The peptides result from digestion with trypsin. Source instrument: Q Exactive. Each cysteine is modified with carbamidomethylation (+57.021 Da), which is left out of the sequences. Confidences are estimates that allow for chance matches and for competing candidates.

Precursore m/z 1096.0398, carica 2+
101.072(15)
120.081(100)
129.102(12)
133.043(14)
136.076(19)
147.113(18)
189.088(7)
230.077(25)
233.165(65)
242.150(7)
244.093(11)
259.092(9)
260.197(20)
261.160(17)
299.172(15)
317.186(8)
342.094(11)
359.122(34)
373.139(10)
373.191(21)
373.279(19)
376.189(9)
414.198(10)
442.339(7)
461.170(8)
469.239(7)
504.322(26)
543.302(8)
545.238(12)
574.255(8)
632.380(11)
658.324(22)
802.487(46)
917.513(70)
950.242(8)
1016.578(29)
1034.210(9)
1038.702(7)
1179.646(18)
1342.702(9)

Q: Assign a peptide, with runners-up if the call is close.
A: FIDNEETYYVN[+0.9840]GIQMLLK
Chance of being right: 99%

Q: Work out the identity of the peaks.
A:
* 101.072 = Imm-Q
* 120.081 = Imm-F
* 129.102 = y1-H2O
* 136.076 = Imm-Y
* 147.113 = y1
* 230.077 = int. DN
* 233.165 = a2
* 242.150 = int. IQ
* 244.093 = int. NE
* 259.092 = int. EE
* 260.197 = y2
* 261.160 = b2
* 299.172 = int. GIQ
* 359.122 = int. DNE
* 373.139 = int. NEE
* 373.191 = int. IQM
* 373.279 = y3
* 376.189 = b3
* 414.198 = int. N[+0.9840]GIQ
* 504.322 = y4
* 632.380 = y5
* 802.487 = y7
* 917.513 = y8
* 1016.578 = y9
* 1179.646 = y10
* 1342.702 = y11

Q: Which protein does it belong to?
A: Uncharacterized protein (FUT82_04710, A0A0B7GT66, Treponema phagedenis), residues 53 to 70.

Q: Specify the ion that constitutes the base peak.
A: m/z 120.081, ion Imm-F, the immonium ion of phenylalanine.

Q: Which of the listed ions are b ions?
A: b2 and b3.